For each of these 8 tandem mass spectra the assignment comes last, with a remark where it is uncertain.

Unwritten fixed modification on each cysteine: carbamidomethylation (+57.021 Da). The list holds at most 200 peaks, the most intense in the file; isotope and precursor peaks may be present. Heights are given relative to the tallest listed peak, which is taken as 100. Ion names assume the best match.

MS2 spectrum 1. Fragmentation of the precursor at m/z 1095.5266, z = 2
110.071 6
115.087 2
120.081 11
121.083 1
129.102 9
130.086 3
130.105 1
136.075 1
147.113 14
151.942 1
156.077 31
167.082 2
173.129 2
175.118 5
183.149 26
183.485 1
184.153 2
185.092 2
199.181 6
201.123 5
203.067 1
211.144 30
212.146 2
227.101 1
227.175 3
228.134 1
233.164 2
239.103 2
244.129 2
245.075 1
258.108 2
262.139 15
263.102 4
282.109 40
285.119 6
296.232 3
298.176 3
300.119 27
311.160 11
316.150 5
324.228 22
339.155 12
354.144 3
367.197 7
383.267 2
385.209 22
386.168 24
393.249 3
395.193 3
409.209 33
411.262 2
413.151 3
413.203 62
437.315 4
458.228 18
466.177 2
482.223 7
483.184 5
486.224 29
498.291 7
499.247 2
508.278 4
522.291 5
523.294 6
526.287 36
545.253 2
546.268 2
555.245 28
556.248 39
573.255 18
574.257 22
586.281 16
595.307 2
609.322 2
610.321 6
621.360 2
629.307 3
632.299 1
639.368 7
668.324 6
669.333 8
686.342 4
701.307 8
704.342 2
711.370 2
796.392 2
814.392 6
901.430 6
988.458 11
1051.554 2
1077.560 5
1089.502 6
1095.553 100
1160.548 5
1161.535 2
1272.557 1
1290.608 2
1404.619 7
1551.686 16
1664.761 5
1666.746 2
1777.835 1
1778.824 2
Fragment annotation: 156.077 y1 +H; 285.119 y2 +E; 386.168 y3 +T; 499.247 y4 +I; 586.281 y5 +S; 701.307 y6 +D; 814.392 y7 +L; 901.430 y8 +S; 988.458 y9 +S; 1089.502 y10 +T; 545.253 y10^2+; 1160.548 y11 +A; 1404.619 y13 +DE; 1551.686 y14 +F; 1664.761 y15 +I; 1777.835 y16 +I; 203.067 b2 +DS; 300.119 b3 +P; 413.203 b4 +I; 526.287 b5 +I; 639.368 b6 +I; 796.392 y7-H2O; 282.109 b3-H2O; 395.193 b4-H2O; 508.278 b5-H2O; 621.360 b6-H2O; 385.209 a4; 498.291 a5; 167.082 int(SP-H2O); 173.129 int(SL-CO); 183.149 int(PI-CO); 185.092 int(SP); 199.181 int(II-CO); 201.123 int(SL); 211.144 int(PI); 227.175 int(II); 245.075 int(DE); 263.102 int(FD); 298.176 int(SPI); 316.150 int(SLD); 324.228 int(PII); 411.262 int(SPII); 437.315 int(PIII); 110.071 immonium H; 120.081 immonium F; 121.083 immonium F 13C; 184.153 int(PI-CO) 13C; 212.146 int(PI) 13C; 1778.824 y16 13C
Putative peptide: DSPIIIFDEATSSLDSITEH - 0.99
Mods: none
Chemical formula: C95H148N22O37
Measured neutral mass: 2189.039 Da

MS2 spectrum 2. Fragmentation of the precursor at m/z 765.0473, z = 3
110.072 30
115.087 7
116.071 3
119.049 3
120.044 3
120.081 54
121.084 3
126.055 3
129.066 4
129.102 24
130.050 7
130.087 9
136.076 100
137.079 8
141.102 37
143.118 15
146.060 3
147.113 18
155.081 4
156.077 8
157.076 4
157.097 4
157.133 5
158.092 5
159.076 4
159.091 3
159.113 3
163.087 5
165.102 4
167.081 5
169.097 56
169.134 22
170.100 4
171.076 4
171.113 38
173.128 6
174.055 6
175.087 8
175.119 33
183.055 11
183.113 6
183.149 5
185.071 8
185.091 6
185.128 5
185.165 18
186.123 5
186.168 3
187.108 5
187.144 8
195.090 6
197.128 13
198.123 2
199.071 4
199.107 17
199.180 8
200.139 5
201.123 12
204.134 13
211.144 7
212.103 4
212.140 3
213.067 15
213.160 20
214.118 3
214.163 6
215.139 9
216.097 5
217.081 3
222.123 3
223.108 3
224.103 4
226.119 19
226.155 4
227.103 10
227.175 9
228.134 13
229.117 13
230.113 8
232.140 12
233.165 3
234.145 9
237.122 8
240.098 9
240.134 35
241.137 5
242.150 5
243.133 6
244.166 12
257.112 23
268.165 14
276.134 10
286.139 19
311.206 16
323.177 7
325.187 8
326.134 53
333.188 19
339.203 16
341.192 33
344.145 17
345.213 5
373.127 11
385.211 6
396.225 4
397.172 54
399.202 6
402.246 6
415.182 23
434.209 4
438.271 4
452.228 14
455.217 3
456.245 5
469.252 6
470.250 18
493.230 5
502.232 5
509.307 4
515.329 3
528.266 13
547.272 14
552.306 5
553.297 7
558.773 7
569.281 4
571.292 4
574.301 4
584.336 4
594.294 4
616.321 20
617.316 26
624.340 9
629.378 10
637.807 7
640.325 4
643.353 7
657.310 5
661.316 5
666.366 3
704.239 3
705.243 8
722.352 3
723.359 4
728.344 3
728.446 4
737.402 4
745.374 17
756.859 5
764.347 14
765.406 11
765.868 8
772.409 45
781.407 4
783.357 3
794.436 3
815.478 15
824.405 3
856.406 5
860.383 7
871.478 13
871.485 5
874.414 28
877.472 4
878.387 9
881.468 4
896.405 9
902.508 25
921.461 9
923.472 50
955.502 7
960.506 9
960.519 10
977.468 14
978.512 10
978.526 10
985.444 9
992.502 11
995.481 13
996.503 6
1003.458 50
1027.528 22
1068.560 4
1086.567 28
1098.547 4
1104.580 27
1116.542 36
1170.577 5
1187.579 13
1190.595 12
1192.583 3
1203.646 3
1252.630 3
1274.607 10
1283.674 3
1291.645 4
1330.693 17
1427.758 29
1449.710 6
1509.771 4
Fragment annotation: 175.119 y1 +R; 745.374 y6; 874.414 y7 +Q(deam); 1003.458 y8 +E; 502.232 y8^2+; 1116.542 y9 +I; 558.773 y9^2+; 344.145 b3 +DDL; 415.182 b4 +A; 158.092 y1-NH3; 528.266 y4-NH3; 728.344 y6-NH3; 856.406 y7-H2O; 985.444 y8-H2O; 493.230 y8-H2O^2+; 1098.547 y9-H2O; 824.405 y13-NH3^2+; 326.134 b3-H2O; 397.172 b4-H2O; 136.076 immonium Y; 137.079 immonium Y 13C
Putative peptide: DDLATLTYQRIEQ(deam)EAQELR - 0.30; or DDLATLTYQRIEQEAQ(deam)ELR - 0.10
Localization is not certain.
Measured neutral mass: 2292.120 Da

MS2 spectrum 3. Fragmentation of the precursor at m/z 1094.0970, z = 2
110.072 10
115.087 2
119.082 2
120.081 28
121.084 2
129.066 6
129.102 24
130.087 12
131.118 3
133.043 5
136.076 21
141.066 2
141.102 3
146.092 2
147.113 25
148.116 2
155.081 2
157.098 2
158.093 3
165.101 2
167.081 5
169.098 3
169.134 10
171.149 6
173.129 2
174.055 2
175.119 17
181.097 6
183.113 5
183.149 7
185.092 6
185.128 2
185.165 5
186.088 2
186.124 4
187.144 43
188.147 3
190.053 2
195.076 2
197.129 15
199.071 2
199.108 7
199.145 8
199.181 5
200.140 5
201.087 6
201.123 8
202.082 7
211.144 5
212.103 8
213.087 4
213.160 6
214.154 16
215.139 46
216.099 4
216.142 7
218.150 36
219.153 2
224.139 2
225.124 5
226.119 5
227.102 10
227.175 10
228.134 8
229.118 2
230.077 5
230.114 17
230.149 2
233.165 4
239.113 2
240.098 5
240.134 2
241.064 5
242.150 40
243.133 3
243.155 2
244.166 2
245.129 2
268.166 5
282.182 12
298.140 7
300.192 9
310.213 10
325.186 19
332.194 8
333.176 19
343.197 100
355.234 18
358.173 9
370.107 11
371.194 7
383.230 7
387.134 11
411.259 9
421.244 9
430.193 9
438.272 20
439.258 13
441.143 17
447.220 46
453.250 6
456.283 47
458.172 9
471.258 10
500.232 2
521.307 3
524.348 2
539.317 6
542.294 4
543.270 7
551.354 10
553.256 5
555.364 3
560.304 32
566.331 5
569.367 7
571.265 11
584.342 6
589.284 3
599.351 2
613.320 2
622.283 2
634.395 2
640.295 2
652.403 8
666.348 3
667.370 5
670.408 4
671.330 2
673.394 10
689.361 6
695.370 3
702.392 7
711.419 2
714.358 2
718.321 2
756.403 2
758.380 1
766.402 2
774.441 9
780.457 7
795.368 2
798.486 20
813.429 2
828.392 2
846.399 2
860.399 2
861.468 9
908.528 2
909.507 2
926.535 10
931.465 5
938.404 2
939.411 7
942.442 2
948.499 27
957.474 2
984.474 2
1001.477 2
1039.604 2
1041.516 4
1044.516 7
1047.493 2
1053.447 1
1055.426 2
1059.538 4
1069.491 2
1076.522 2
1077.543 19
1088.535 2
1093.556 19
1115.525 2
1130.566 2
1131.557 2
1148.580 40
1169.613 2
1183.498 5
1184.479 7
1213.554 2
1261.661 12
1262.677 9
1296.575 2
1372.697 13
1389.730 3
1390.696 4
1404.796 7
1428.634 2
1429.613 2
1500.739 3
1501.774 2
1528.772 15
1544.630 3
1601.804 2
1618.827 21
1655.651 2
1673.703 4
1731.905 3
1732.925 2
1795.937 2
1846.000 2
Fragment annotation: 147.113 y1 +K; 218.150 y2 +A; 333.176 y3 +N(deam); 447.220 y4 +N; 560.304 y5 +L; 673.394 y6 +L; 774.441 y7 +T; 861.468 y8 +S; 948.499 y9 +S; 1077.543 y10 +E; 1148.580 y11 +A; 1261.661 y12 +L; 1389.730 y13 +Q; 695.370 y13^2+; 1618.827 y15 +TQ; 1731.905 y16 +L; 215.139 b2 +TI; 343.197 b3 +Q; 456.283 b4 +L; 569.367 b5 +L; 670.408 b6 +T; 926.535 b8 +QQ; 129.102 y1-H2O; 130.087 y1-NH3; 200.140 y2-H2O; 201.123 y2-NH3; 430.193 y4-NH3; 931.465 y9-NH3; 1059.538 y10-H2O; 1130.566 y11-H2O; 1131.557 y11-NH3; 1372.697 y13-NH3; 1601.804 y15-NH3; 197.129 b2-H2O; 325.186 b3-H2O; 438.272 b4-H2O; 439.258 b4-NH3; 551.354 b5-H2O; 652.403 b6-H2O; 780.457 b7-H2O; 908.528 b8-H2O; 909.507 b8-NH3; 187.144 a2; 185.128 int(LA); 199.181 int(LL-CO); 201.087 int(AE); 202.082 int(NN(deam)-CO); 212.103 int(TQ-H2O); 214.154 int(IQ-CO); 227.175 int(LL); 228.134 int(LN); 230.077 int(NN(deam)); 230.114 int(TQ); 242.150 int(IQ); 355.234 int(IQL); 358.173 int(TQQ); 471.258 int(LTQQ); 148.116 y1 13C; 188.147 a2 13C; 216.142 b2 13C; 219.153 y2 13C; 243.155 int(IQ) 13C
Putative peptide: TIQLLTQQLAESSTLLNN(deam)AK - 0.98
Mods: deamidation on N18
Chemical formula: C94H163N25O34
Measured neutral mass: 2186.179 Da

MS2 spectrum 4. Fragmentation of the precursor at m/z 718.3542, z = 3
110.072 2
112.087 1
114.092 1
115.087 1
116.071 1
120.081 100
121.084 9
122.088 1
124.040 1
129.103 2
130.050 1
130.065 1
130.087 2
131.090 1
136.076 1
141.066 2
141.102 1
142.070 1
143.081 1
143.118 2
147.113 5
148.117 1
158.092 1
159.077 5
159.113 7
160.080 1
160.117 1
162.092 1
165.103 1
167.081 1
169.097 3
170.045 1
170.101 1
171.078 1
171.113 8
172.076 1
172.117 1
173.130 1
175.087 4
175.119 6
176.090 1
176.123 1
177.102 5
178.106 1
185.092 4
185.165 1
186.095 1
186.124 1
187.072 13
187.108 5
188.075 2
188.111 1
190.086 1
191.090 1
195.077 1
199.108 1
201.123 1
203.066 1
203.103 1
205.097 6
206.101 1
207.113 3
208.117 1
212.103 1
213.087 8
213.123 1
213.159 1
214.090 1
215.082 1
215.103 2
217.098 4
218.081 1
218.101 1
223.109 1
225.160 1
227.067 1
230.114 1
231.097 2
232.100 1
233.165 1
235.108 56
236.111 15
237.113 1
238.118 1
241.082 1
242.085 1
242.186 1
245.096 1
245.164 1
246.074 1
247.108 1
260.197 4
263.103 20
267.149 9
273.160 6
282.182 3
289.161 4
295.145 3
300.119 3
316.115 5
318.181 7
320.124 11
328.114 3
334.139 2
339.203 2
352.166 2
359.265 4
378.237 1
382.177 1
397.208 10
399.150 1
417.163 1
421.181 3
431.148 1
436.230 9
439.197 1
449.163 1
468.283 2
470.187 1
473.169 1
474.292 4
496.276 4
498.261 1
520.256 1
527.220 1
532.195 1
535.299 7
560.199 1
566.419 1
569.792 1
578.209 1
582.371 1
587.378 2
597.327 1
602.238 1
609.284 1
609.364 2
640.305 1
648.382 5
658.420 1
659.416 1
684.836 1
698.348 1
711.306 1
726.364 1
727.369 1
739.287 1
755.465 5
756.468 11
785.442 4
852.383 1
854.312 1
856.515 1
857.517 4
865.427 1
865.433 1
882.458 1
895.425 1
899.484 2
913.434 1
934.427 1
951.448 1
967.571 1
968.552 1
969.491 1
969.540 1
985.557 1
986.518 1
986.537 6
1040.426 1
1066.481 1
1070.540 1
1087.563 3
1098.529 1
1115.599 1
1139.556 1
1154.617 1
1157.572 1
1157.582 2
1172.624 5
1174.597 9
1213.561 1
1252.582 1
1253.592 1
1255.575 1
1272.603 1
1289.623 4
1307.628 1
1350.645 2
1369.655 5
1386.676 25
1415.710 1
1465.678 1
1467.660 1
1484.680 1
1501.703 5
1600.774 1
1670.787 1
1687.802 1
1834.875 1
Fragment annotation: 175.119 y1 +R; 289.161 y2 +N; 436.230 y3 +F; 535.299 y4 +V; 648.382 y5 +L; 785.442 y6 +H; 899.484 y7 +N; 986.518 y8 +S; 1087.563 y9 +T; 1174.597 y10 +S; 1289.623 y11 +D; 1386.676 y12 +P; 1501.703 y13 +D; 1600.774 y14 +V; 1687.802 y15 +S; 1834.875 y16 +F; 171.113 b2 +IG; 318.181 b3 +F; 158.092 y1-NH3; 882.458 y7-NH3; 969.491 y8-NH3; 1070.540 y9-NH3; 1157.572 y10-NH3; 1272.603 y11-NH3; 1369.655 y12-NH3; 684.836 y12-H2O^2+; 1484.680 y13-NH3; 1670.787 y15-NH3; 143.118 a2; 159.113 int(SV-CO); 169.097 int(SV-H2O); 177.102 int(GF-CO); 185.092 int(DP-CO); 185.165 int(LV-CO); 187.108 int(SV); 203.066 int(DS); 205.097 int(GF); 207.113 int(FS-CO); 213.087 int(DP); 213.159 int(LV); 215.103 int(VD); 217.098 int(FS-H2O); 235.108 int(FS); 267.149 int(FF-CO); 295.145 int(FF); 300.119 int(PDS); 328.114 int(DPD); 352.166 int(GFF); 382.177 int(FFS); 439.197 int(GFFS); 602.238 int(PDSTSN); 110.072 immonium H; 112.087 immonium R-NH3; 120.081 immonium F; 121.084 immonium F 13C; 122.088 immonium F 13C2; 160.117 int(SV-CO) 13C; 170.101 int(SV-H2O) 13C; 172.117 b2 13C; 176.123 y1 13C; 178.106 int(GF-CO) 13C; 186.095 int(DP-CO) 13C; 188.111 int(SV) 13C; 206.101 int(GF) 13C; 208.117 int(FS-CO) 13C; 214.090 int(DP) 13C; 218.101 int(FS-H2O) 13C; 236.111 int(FS) 13C; 237.113 int(FS) 13C2; 238.118 int(FS) 13C3
Putative peptide: IGFFSVDPDSTSNHLVFNR at M+1 - 0.99
Mods: none
Chemical formula: C97H142N26O30
Measured neutral mass: 2152.041 Da (M+1 peak)

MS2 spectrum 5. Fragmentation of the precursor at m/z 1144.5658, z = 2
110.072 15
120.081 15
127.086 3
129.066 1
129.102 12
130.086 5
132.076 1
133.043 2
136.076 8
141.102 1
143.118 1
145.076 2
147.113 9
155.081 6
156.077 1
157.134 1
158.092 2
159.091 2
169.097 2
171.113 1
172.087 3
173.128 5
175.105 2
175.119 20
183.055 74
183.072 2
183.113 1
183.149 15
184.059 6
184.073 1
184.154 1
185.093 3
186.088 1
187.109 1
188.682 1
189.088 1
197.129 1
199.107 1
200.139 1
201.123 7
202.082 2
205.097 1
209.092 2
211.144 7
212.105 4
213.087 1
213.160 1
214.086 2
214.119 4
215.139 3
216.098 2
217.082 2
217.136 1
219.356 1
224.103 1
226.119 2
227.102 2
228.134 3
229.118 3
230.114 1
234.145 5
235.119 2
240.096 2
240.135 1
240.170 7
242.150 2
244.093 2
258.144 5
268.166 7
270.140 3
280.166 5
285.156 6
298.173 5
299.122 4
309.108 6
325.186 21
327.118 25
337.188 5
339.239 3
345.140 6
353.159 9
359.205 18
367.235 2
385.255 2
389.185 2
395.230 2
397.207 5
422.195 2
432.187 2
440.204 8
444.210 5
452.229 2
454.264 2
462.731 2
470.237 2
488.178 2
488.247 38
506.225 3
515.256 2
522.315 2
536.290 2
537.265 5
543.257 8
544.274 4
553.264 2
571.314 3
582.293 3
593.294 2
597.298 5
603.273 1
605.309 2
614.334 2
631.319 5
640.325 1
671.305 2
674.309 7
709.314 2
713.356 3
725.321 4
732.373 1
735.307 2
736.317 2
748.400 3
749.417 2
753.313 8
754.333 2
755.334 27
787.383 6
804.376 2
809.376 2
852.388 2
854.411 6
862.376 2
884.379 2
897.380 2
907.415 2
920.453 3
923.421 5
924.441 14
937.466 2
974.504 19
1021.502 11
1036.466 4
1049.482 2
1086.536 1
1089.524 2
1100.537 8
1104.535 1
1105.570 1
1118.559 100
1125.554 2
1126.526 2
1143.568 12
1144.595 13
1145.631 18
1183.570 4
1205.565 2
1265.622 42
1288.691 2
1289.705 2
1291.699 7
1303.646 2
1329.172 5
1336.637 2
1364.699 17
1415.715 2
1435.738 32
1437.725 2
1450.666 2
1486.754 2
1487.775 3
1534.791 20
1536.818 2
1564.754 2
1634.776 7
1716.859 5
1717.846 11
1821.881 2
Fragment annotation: 147.113 y1 +K; 234.145 y2 +S; 397.207 y3 +Y; 544.274 y4 +F; 920.453 y7 +TFQ; 1049.482 y8 +E; 1450.666 y12; 1634.776 y14 +AI; 201.123 b2 +TV; 258.144 b3 +G; 129.102 y1-H2O; 130.086 y1-NH3; 809.376 y14-NH3^2+; 183.113 b2-H2O; 240.135 b3-H2O; 337.188 b4-H2O; 173.128 a2; 120.081 immonium F; 136.076 immonium Y
Putative peptide: TVGPISVAIDASQETFQFYSK - 0.60
Measured neutral mass: 2287.117 Da

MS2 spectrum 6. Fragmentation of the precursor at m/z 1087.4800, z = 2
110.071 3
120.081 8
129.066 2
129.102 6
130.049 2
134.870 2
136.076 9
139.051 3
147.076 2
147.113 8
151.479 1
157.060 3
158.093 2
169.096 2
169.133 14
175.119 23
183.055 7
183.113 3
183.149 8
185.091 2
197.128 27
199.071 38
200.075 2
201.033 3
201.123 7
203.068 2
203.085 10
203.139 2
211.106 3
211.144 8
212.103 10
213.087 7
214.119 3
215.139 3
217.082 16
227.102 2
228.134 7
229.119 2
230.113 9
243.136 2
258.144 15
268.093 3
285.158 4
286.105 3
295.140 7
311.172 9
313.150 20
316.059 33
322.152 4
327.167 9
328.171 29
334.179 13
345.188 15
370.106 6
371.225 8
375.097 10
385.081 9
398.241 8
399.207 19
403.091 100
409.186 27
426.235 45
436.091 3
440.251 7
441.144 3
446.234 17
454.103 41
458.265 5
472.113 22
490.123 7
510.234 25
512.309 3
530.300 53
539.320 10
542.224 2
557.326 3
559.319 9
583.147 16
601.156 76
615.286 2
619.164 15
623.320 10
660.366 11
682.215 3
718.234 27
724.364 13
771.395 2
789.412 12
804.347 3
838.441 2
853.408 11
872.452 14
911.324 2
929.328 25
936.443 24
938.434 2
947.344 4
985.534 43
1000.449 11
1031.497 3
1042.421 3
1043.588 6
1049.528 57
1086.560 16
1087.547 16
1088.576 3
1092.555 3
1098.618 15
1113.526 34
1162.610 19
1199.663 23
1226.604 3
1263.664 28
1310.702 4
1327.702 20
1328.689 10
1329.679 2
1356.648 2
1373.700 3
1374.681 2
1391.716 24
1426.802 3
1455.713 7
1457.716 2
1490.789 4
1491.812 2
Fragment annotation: 175.119 y1 +R; 322.152 y2 +M(ox); 409.186 y3 +S; 510.234 y4 +T; 623.320 y5 +L; 724.364 y6 +T; 853.408 y7 +E; 158.093 y1-NH3; 345.188 y3-CH4SO; 446.234 y4-CH4SO; 559.319 y5-CH4SO; 660.366 y6-CH4SO; 789.412 y7-CH4SO; 947.344 b9-NH3
Putative peptide: CGDSSEVQTILMETLTSM(ox)R - 0.60
Measured neutral mass: 2172.945 Da

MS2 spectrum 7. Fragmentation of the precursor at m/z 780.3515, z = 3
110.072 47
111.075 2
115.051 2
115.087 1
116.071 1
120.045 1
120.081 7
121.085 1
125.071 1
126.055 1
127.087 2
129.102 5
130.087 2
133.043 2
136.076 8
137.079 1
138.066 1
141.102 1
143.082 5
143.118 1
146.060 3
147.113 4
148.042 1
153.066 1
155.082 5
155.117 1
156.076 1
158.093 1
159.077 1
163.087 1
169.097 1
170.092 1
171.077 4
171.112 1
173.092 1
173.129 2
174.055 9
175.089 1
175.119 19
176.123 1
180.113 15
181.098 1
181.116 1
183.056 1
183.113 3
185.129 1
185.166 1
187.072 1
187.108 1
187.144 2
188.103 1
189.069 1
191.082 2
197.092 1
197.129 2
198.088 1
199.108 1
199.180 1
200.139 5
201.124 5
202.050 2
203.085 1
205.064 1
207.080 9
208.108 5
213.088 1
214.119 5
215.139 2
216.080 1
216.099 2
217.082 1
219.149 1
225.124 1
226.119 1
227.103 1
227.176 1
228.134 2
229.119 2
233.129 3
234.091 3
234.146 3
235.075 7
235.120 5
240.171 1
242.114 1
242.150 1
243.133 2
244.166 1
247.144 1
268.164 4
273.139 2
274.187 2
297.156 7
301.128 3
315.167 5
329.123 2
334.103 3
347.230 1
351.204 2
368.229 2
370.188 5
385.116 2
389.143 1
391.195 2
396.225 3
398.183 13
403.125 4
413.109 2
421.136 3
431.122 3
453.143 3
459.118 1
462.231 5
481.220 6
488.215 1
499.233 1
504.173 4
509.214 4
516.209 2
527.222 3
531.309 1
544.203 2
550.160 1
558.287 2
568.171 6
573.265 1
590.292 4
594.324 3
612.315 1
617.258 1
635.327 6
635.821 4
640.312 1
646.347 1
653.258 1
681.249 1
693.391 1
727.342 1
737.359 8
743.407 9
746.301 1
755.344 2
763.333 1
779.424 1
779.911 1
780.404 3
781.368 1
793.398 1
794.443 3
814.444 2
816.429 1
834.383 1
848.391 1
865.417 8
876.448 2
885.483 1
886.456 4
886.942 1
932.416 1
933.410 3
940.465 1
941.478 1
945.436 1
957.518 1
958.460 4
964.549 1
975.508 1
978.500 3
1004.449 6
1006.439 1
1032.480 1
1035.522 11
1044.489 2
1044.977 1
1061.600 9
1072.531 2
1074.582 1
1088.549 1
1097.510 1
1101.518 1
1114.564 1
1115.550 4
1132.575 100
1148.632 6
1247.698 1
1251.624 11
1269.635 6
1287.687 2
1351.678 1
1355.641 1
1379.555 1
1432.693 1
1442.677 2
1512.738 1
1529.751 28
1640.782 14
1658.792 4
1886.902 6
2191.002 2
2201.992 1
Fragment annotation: 175.119 y1 +R; 391.195 y3 +TD; 462.231 y4 +A; 590.292 y5 +Q; 737.359 y6 +F; 865.417 y7 +Q; 978.500 y8 +L; 1035.522 y9 +G; 1132.575 y10 +P; 1269.635 y11 +H; 635.327 y11^2+; 1432.693 y12 +Y; 1529.751 y13 +P; 1658.792 y14 +E; 1886.902 y16 +DI; 235.075 b2 +M(ox)S; 453.143 b3 +W(diox); 568.171 b4 +D; 681.249 b5 +I; 158.093 y1-NH3; 573.265 y5-NH3; 848.391 y7-NH3; 1114.564 y10-H2O; 1115.550 y10-NH3; 1251.624 y11-H2O; 1640.782 y14-H2O; 171.077 b2-CH4SO; 389.143 b3-CH4SO; 504.173 b4-CH4SO; 550.160 b4-H2O; 617.258 b5-CH4SO; 746.301 b6-CH4SO; 207.080 a2; 653.258 a5; 127.087 int(PG-CO); 143.118 int(GL-CO); 155.082 int(PG); 171.112 int(GL); 173.092 int(AT); 199.108 int(EP-CO); 201.124 int(DI-CO); 215.139 int(IE-CO); 217.082 int(TD); 225.124 int(IE-H2O); 227.103 int(EP); 229.119 int(DI); 235.120 int(HP); 242.150 int(LQ); 243.133 int(IE); 268.164 int(PGL); 301.128 int(YH); 334.103 int(W(diox)D); 396.225 int(PGLQ); 398.183 int(PYH); 403.125 int(SW(diox)D-H2O); 421.136 int(SW(diox)D); 527.222 int(EPYH); 110.072 immonium H; 120.081 immonium F; 136.076 immonium Y; 111.075 immonium H 13C; 121.085 immonium F 13C; 137.079 immonium Y 13C; 176.123 y1 13C
Putative peptide: M(ox)SW(diox)DIEPYHPGLQFQATDR - 0.90
Mods: oxidation on M1 and dioxidation on W3
Chemical formula: C103H147N27O34S
Measured neutral mass: 2338.033 Da

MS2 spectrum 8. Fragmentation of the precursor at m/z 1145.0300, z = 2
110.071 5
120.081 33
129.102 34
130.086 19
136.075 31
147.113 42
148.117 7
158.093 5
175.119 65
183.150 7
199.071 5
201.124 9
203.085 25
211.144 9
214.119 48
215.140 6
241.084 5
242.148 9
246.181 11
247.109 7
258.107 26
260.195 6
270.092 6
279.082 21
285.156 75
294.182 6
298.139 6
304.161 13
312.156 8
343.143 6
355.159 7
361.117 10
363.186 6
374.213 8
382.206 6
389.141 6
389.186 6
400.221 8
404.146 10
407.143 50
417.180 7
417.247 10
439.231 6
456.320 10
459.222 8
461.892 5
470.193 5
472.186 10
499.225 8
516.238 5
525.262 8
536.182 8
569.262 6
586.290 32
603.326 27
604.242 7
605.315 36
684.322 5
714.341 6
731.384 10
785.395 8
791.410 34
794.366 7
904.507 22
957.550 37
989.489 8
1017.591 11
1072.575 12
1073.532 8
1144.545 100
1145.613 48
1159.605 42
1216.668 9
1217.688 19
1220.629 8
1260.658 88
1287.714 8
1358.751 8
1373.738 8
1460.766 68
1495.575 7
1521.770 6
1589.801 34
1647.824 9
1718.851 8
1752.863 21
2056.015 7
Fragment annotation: 175.119 y1 +R; 304.161 y2 +E; 417.247 y3 +I; 603.326 y4 +W; 731.384 y5 +Q; 957.550 y7 +LL; 1072.575 y8 +D; 1159.605 y9 +S; 1260.658 y10 +T; 1373.738 y11 +L; 1460.766 y12 +S; 1589.801 y13 +E; 1752.863 y14 +Y; 279.082 b2 +MM(ox); 407.143 b3 +Q; 536.182 b4 +E; 158.093 y1-NH3; 400.221 y3-NH3; 586.290 y4-NH3; 343.143 b3-CH4SO; 472.186 b4-CH4SO; 201.124 int(SL); 215.140 int(LT); 242.148 int(LQ); 258.107 int(QE); 136.075 immonium Y
Putative peptide: MM(ox)QEYESLTSDLLQWIER at M+1 - 0.50; or M(ox)MQEYESLTSDLLQWIER at M+1 - 0.45
Localization is not certain.
Measured neutral mass: 2288.045 Da (M+1 peak)

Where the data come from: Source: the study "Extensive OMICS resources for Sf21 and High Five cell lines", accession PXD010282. Species listed for the study: Spodoptera frugiperda and Trichoplusia ni. Digested with trypsin. Peaks come from MaxQuant's processed lists, in which most multiply charged fragments are given as 1+.